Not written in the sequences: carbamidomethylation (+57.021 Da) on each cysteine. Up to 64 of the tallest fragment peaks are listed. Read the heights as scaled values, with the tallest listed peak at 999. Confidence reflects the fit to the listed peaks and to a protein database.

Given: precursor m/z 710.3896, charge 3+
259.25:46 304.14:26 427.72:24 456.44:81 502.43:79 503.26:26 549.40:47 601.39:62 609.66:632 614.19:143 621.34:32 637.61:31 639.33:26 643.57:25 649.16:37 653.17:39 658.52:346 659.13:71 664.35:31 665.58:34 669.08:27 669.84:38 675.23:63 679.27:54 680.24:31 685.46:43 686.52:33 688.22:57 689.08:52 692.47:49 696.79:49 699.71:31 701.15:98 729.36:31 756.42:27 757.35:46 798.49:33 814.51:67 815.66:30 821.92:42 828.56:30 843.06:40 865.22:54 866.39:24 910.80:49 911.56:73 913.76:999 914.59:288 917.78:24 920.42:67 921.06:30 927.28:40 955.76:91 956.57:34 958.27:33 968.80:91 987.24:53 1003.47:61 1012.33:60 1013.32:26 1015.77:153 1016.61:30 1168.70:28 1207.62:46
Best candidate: VGFPSLQFGVWPSPDVLKR
ID confidence: 99%
PTMs: none | Chemical formula: C102H153N25O25 | Calculated monoisotopic mass: 2128.1469 Da | Error: +0.0 ppm | Share of listed intensity explained: 53% | Bonds covered: 9 of 18 | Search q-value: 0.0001 | Protein's organism: Trypanosoma brucei | Residues whose order the peaks leave open: S5-L6, F8-V10, S13-R19
Matched peaks: {"304.14": "b3+", "456.44": "y8++", "549.40": "y9++", "601.39": "b6+", "609.66": "y16+++ or b11++", "658.52": "b12++ or y17+++", "701.15": "y12++", "729.36": "b7+", "814.51": "y7+", "815.66": "y7+ iso1", "865.22": "y15++", "911.56": "y8+", "913.76": "y16++", "987.24": "y17++", "1015.77": "y18++"}

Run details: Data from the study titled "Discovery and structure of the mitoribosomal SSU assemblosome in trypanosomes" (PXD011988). Species: Trypanosoma brucei brucei TREU927. The sample: strain: TREU927; material: affinity-purified mitoribosomal small subunit assembly intermediate. The peptides come from proteins digested with trypsin. Measured on LTQ Orbitrap Elite. Fragment masses are of low resolution, good to about 0.5 m/z.